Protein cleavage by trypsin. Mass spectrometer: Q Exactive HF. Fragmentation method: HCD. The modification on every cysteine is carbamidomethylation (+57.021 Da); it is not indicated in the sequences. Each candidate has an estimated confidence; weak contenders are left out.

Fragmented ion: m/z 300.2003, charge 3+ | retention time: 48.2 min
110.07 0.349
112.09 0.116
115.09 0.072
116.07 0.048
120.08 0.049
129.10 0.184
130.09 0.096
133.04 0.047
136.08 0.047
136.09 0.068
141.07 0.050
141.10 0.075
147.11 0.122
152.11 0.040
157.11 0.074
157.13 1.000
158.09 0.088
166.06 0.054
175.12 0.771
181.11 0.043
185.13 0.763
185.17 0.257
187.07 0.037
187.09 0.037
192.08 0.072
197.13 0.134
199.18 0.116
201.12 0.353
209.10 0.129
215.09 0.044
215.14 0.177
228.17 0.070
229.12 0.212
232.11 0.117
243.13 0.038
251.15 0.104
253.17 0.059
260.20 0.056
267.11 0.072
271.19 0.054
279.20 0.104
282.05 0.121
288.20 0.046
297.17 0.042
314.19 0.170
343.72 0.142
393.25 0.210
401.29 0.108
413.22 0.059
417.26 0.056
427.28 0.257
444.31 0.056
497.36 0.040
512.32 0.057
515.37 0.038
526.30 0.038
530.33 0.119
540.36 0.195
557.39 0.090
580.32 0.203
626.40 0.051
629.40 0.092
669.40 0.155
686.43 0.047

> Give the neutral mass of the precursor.
The neutral mass is 897.579 Da, from (m/z − 1.00728) × 3.

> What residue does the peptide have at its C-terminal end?
Arginine, symbol R.

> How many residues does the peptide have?
Its length is 7 residues.

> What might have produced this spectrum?
LVELLRR
ID confidence: very strong, 99%

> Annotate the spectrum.
175.12 y1, 444.31 y3, 557.39 y4, 279.20 y4²⁺, 686.43 y5, 343.72 y5²⁺, 393.25 y6²⁺, 157.11 y1-H2O, 158.09 y1-NH3, 314.19 y2-NH3, 427.28 y3-NH3, 540.36 y4-NH3, 669.40 y5-NH3, 185.17 a2, 512.32 ELLR internal, 112.09 R-NH3 immonium